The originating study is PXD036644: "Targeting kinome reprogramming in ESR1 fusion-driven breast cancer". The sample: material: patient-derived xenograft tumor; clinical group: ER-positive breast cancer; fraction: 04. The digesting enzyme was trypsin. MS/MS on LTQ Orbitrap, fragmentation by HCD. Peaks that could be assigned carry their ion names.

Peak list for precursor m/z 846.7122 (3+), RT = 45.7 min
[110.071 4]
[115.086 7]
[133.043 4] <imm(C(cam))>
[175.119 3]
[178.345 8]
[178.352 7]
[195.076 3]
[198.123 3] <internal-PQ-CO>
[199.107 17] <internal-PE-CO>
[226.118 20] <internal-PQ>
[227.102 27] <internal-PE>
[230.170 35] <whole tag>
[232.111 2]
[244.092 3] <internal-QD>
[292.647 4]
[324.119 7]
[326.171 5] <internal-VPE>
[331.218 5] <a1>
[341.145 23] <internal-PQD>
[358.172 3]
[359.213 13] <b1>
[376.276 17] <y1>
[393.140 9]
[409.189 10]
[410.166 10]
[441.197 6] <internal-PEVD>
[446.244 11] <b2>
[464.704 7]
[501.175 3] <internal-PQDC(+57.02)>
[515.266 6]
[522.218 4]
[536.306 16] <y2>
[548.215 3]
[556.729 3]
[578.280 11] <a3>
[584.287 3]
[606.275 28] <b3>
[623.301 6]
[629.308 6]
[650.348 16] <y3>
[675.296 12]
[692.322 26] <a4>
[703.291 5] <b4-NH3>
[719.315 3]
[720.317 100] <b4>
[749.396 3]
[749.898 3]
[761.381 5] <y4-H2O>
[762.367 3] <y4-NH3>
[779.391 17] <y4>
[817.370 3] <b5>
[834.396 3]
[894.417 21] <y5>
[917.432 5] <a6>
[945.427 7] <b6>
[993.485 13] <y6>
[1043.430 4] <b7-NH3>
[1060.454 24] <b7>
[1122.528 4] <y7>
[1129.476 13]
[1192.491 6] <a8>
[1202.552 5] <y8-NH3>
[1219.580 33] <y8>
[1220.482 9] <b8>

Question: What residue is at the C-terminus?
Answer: K = lysine.

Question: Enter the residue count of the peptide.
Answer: 17 amino acid residues.

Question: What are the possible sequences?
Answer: (+229.16)-ESC(+57.02)NPQDC(+57.02)VPEVDENC(+57.02)K(+229.16)
Certainty: very strong, 99%

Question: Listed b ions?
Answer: b1, b2, b3, b4, b5, b6, b7 and b8.

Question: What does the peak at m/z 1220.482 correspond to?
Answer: For m/z 1220.482, the assignment is b8: the first 8 residues (ESCNPQDC), charge 1+.

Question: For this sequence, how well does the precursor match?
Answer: The theoretical m/z is 846.7152, which gives an error of -3.6 ppm.